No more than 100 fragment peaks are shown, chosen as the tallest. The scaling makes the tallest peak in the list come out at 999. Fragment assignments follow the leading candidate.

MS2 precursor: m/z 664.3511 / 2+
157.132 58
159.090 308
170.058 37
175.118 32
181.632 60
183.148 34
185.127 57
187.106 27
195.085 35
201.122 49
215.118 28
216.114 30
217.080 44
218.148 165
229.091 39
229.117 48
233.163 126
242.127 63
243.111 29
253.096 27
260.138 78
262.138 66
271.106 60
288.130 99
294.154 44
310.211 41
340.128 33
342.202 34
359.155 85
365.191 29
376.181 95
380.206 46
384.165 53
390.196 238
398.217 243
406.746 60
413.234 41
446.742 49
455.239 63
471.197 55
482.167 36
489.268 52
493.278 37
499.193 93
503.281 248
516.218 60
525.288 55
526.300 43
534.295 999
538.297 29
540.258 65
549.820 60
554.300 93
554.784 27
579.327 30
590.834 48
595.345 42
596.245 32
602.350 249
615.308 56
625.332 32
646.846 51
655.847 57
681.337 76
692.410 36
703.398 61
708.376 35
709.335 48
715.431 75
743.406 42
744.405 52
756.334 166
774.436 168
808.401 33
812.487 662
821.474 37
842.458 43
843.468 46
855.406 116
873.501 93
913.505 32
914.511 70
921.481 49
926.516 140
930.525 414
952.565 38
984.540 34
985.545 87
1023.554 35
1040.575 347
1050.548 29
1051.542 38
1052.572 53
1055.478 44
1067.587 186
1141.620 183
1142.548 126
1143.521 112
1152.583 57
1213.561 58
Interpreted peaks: 159.09 immonium W, 201.12 y2-17, 218.15 y2, 260.14 a2, 288.13 b2, 310.21 internal PIV, 384.17 b3-18, 390.20 y4, 406.75 y8(2+), 499.19 b4-17, 503.28 y5, 516.22 b4, 595.35 internal PIVIGD, 596.25 b5-17, 602.35 y6, 655.85 precursor-17(2+), 709.34 b6-17, 715.43 y7, 808.40 b7-17, 812.49 y8, 921.48 b8-17, 926.52 y9, 1023.55 y10-17, 1040.58 y10, 1141.62 y11
Top candidate: WTNNPIVIGDAK
Certainty: almost certain, 99%
Alternative assignments: nothing close
Chemical formula: C60H94N16O18; Calculated mass: 1326.6932 Da; Backbone bonds with an ion: 9 of 11; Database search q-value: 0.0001; Species: Saccharomyces cerevisiae

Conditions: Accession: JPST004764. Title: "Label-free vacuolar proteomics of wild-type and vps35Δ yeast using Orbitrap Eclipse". The biological source of the sample is Saccharomyces cerevisiae. Sample conditions: strain: BY4741; material: isolated vacuoles; genotype: vps35 deletion; time: stationary phase. The protease here was trypsin. Precursors were fragmented using HCD; instrument: Orbitrap Eclipse.